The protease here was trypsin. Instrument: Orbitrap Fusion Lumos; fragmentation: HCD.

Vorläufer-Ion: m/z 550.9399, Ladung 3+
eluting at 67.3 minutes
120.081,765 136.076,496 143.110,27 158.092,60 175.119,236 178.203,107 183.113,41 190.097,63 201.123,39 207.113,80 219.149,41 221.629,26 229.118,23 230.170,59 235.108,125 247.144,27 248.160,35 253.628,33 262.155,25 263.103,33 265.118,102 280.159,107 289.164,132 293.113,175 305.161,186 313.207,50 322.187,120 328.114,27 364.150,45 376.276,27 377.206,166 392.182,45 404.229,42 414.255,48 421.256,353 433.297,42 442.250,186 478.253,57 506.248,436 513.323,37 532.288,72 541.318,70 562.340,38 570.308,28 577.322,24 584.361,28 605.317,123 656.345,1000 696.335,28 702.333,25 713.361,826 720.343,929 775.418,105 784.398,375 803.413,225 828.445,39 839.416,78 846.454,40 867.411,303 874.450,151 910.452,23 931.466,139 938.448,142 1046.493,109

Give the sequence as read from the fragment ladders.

The precursor has m/z 550.9399 and charge 3+, which gives a neutral mass of 1649.798 Da.

y ladder, starting at 19.018 for water plus a proton, read from the C-terminus:
y1 175.119: +156.101 = R
y2 322.187: +147.068 = F
y3 421.256: +99.069 = V
y5 713.361: +292.105 = a gap that fits E + Y (order open)
y6 784.398: +71.037 = A
y7 931.466: +147.068 = F
y8 1046.493: +115.027 = D
Remaining mass between the last y ion and MH+: 604.31 = an unread stretch

b series, N-terminal residue first, counted from a proton (1.007):
b1 377.206: +376.199 = M(+15.99) with the terminal +229.16
b2 506.248: +129.042 = E
b3 605.317: +99.069 = V
b4 720.343: +115.026 = D
b5 867.411: +147.068 = F
b6 938.448: +71.037 = A

That gives [TMT6plex]-M[Oxidation]EVDFA{292.105}VFR; these steps do not settle the rest.

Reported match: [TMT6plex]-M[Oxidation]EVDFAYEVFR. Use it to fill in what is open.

292.105: YE, 292.106 by calculation
Calculated mass 1649.796 Da; observed 1649.798 Da.

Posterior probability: 99%
Peak identities: {"175.119": "y1", "322.187": "y2", "421.256": "y3", "713.361": "y5", "784.398": "y6", "931.466": "y7", "1046.493": "y8", "377.206": "b1", "506.248": "b2", "605.317": "b3", "720.343": "b4", "867.411": "b5", "938.448": "b6", "158.092": "y1-NH3", "305.161": "y2-NH3", "404.229": "y3-NH3", "532.288": "y4-H2O", "696.335": "y5-NH3", "442.250": "b2-CH4SO", "541.318": "b3-CH4SO", "656.345": "b4-CH4SO", "702.333": "b4-H2O", "803.413": "b5-CH4SO", "874.450": "b6-CH4SO", "478.253": "a2", "577.322": "a3", "839.416": "a5", "910.452": "a6", "201.123": "internal EV-CO", "207.113": "internal AY-CO", "219.149": "internal VF-CO", "229.118": "internal EV", "235.108": "internal AY", "247.144": "internal VF", "263.103": "internal DF", "265.118": "internal YE-CO", "293.113": "internal YE", "364.150": "internal AYE", "392.182": "internal YEV", "120.081": "imm F", "136.076": "imm Y", "230.170": "tag ion"}